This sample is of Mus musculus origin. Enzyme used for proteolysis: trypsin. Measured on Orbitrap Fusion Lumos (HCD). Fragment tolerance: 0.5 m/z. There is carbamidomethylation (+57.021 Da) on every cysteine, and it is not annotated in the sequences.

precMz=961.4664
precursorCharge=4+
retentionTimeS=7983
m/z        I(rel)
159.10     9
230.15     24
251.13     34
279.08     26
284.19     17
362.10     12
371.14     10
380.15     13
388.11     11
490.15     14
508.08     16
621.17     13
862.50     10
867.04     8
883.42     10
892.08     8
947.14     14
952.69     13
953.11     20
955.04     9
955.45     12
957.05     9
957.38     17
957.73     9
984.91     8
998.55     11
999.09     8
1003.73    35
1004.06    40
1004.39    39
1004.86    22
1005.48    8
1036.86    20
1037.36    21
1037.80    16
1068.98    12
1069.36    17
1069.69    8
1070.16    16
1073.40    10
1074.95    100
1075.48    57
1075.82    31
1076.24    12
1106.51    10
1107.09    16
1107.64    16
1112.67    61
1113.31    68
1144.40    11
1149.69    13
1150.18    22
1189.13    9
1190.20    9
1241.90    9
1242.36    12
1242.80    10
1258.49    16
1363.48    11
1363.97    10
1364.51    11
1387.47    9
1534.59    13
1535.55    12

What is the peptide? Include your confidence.
DYTQINVGNLELSANHNILQIVDVCM(+15.99)ESEKDHK
P(correct): 0.99
Could also be: -

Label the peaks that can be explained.
1074.95 y28^3, 1112.67 y29^3, 1004.06 y26^3, 251.13 a2, 279.08 b2, 284.19 y2, 508.08 b4, 490.15 b4-18, 947.14 y24^3, 380.15 b3, 621.17 b5, 362.10 b3-18, 1242.36 y21^2, 1363.48 y23^2, 1189.13 y31^3, 957.05 prec-18^4, 999.09 b18^2, 984.91 y25^3

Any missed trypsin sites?
The number of missed sites is 1: after K30.